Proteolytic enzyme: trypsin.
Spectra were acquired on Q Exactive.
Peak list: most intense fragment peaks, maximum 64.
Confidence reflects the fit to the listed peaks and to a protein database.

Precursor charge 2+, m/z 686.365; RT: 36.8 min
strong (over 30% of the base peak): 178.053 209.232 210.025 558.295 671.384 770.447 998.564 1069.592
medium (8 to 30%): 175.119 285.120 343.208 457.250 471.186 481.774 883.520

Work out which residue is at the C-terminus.
It is arginine (R).

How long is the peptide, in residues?
A total of 14 residues.

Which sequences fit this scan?
SGGTADLVLTNPAR [very high]

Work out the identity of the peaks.
671.38 is y6 | 998.56 is y9 | 770.45 is y7 | 558.30 is y5 | 1069.59 is y10 | 883.52 is y8 | 471.19 is b6-H2O | 457.25 is y4 | 343.21 is y3 | 175.12 is y1 | 285.12 is b4-H2O

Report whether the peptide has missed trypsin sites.
No, none.